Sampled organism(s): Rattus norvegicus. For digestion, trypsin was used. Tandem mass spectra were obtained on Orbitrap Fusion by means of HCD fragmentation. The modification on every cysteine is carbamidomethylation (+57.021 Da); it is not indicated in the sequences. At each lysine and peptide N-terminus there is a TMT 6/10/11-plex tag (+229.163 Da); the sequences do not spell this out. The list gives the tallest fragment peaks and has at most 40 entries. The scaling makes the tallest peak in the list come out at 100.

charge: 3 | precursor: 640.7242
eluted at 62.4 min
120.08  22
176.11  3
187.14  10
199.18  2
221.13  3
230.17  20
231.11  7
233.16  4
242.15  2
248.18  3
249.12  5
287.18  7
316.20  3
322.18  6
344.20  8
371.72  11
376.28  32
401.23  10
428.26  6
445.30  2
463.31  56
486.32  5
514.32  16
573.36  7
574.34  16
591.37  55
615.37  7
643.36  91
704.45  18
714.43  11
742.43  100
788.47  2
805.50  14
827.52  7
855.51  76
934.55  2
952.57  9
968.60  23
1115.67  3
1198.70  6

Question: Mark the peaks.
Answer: 120.08 = immonium F | 221.13 = int. FT-CO | 230.17 = intact tag | 231.11 = int. FT-H2O | 242.15 = int. IQ | 249.12 = int. FT | 287.18 = y3-H2O++ | 376.28 = y1 | 401.23 = b2 | 445.30 = y2-H2O | 463.31 = y2 | 486.32 = a3 | 514.32 = b3 | 573.36 = y3-H2O | 574.34 = y3-NH3 | 591.37 = y3 | 615.37 = a4 | 643.36 = b4 | 704.45 = y4 | 714.43 = a5 | 742.43 = b5 | 788.47 = y5-NH3 | 805.50 = y5 | 827.52 = a6 | 855.51 = b6 | 934.55 = y6-H2O | 952.57 = y6 | 968.60 = b7 | 1115.67 = b8 | 1198.70 = b9-H2O

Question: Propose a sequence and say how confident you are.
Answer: GNLEVLLFTIQSK, 99%